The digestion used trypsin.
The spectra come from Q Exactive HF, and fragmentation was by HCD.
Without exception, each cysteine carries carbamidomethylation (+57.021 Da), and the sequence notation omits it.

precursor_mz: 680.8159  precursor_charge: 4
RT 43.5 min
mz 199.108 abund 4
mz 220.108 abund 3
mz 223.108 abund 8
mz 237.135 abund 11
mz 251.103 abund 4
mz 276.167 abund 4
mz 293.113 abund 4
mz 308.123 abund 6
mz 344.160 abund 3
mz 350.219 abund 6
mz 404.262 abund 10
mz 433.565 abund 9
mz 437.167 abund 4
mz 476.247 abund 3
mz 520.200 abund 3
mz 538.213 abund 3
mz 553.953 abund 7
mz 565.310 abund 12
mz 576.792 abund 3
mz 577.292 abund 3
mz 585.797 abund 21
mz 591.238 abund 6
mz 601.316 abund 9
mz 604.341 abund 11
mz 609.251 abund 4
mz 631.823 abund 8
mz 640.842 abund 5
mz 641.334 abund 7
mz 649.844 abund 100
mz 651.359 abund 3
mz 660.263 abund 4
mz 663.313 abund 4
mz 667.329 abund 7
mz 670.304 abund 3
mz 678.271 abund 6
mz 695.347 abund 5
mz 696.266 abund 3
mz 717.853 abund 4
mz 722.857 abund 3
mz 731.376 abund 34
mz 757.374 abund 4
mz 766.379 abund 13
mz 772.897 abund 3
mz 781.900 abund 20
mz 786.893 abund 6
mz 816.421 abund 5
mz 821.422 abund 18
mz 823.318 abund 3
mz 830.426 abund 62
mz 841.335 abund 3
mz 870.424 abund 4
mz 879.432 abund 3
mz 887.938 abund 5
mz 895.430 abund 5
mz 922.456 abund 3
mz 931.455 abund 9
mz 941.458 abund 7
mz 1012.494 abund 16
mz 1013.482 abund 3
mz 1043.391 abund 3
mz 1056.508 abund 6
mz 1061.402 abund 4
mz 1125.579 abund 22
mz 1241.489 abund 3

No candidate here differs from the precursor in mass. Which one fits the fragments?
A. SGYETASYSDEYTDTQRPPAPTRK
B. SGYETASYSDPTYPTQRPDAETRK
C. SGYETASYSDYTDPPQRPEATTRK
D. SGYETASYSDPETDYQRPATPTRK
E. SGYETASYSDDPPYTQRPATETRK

B, sequence SGYETASYSDPTYPTQRPDAETRK. Count the b and y ions that match: 11 for A, 18 for B, 11 for C, 12 for D and 11 for E.

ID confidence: almost certain
Marked peaks: int PT (199.11), int SY-28 (223.11), int SY (251.10), int YE (293.11), b3 (308.12), y3 (404.26), y11^3+ (433.57), b4 (437.17), b5-18 (520.20), b5 (538.21), y14^3+ (553.95), b6-18 (591.24), y10^2+ (601.32), y5 (604.34), b6 (609.25), y11-18^2+ (640.84), y11-17^2+ (641.33), y11^2+ (649.84), b7-18 (678.27), int PTQRPD (695.35), y12-17^2+ (722.86), y12^2+ (731.38), y13-18^2+ (772.90), y13^2+ (781.90), y7 (816.42), y14-18^2+ (821.42), y14^2+ (830.43), b8-18 (841.34), y15-17^2+ (879.43), y15^2+ (887.94), y16-18^2+ (922.46), y16^2+ (931.46), b10-18 (1043.39), y18^2+ (1056.51), b10 (1061.40), b12-18 (1241.49)
Likely also present: VHLAATVYSDASK (2+), giving b2 (237.14), b3 (350.22), y6 (670.30), y8 (870.42), y9 (941.46), y10 (1012.49), y11 (1125.58)